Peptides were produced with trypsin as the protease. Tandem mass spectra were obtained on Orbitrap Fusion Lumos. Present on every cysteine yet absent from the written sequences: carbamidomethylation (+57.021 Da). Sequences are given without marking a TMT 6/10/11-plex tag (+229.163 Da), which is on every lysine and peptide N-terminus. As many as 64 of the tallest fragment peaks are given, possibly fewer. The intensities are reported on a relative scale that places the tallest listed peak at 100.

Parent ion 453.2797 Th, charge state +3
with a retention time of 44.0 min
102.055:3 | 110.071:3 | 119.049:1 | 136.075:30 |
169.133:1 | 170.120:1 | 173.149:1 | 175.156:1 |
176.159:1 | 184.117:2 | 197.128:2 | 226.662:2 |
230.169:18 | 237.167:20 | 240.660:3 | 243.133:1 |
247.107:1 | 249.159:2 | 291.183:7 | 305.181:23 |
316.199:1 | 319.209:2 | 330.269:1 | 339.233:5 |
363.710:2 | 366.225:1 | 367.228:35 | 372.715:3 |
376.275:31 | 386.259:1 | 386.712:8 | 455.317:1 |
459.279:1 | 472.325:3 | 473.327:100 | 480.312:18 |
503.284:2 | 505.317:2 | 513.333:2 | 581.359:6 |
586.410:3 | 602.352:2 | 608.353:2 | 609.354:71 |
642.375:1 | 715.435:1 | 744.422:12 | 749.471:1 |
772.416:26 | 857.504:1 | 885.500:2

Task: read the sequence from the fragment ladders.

Charge 3+ and m/z 453.2797 put the neutral mass of the precursor at 1356.817 Da.

The y-ion series, read from the C-terminus, with a start of 19.018 (water plus a proton):
y1 376.275: +357.257 = K(+229.16)
y2 473.327: +97.052 = P
y3 586.410: +113.083 = L/I
y4 749.471: +163.061 = Y
Last y ion to MH+: 608.35 = a stretch that the mass alone does not identify

b series from the N-terminal end, starting value H+ (1.007):
b1 367.228: +366.221 = H with the terminal +229.16
b2 480.312: +113.084 = L/I
b3 609.354: +129.042 = E
b4 772.416: +163.062 = Y
b5 885.500: +113.084 = L/I
MH+ less water exceeds the last b ion by 454.31, corresponding to perhaps K(+229.16) + P (order unknown)

The matched peptide reads HLEYLPK and has a calculated mass of 1356.817 Da. The steps do not tell L from I, so the letters chosen there are not shown by the ladders.

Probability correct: 0.99
Interpreted peaks: y1 = 376.28, y2 = 473.33, y2++ = 237.17, y3 = 586.41, y4 = 749.47, b1 = 367.23, b1++ = 184.12, b2 = 480.31, b2++ = 240.66, b3 = 609.35, b3++ = 305.18, b4 = 772.42, b4++ = 386.71, b5 = 885.50, y2-H2O = 455.32, a1 = 339.23, a3 = 581.36, a4 = 744.42, a5 = 857.50, internal-LE = 243.13, imm E = 102.06, imm H = 110.07, imm Y = 136.08, whole tag = 230.17